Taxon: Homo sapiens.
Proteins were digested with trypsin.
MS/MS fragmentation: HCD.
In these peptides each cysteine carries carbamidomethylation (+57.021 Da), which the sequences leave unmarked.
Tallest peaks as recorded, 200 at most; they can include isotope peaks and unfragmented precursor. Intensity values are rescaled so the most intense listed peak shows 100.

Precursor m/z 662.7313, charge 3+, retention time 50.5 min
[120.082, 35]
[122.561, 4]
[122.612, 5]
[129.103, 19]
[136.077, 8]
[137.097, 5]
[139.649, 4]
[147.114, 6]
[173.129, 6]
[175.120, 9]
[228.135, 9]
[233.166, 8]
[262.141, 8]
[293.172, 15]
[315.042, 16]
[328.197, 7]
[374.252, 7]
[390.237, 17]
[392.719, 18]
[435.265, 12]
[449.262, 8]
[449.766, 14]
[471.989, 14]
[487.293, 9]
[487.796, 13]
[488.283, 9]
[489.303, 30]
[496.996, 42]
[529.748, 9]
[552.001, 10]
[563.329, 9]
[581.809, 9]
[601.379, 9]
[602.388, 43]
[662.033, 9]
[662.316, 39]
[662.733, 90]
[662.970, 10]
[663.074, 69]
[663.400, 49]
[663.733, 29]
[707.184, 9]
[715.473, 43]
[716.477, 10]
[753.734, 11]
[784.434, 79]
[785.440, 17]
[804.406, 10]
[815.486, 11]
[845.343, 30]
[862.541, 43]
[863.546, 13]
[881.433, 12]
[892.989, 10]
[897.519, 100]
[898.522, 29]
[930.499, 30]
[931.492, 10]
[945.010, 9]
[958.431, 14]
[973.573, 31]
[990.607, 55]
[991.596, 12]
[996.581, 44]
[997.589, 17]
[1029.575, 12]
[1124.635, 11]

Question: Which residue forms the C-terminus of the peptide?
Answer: The residue is lysine (K).

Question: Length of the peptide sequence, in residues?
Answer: Its length is 17 residues.

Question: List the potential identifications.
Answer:
1. LNRTVAELVQFLLVKDK (confident)

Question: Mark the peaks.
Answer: {"147.114": "y_1", "262.141": "y_2", "390.237": "y_3", "489.303": "y_4", "602.388": "y_5", "715.473": "y_6", "862.541": "y_7", "990.607": "y_8", "228.135": "b_2", "328.197": "b_6 2+", "784.434": "b_7", "392.719": "b_7 2+", "897.519": "b_8", "449.262": "b_8 2+", "996.581": "b_9", "1124.635": "b_10", "129.103": "y_1-H2O", "973.573": "y_8-NH3", "487.293": "y_8-NH3 2+", "662.733": "prec 3+", "120.082": "Imm-F", "716.477": "y_6 iso1", "785.440": "b_7 iso1", "863.546": "y_7 iso1", "898.522": "b_8 iso1", "997.589": "b_9 iso1"}

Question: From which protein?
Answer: Melanoma-associated antigen F1 (MAGEF1, Q9HAY2), residues 76 to 92.

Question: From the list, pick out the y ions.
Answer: y1, y2, y3, y4, y5, y6, y7 and y8.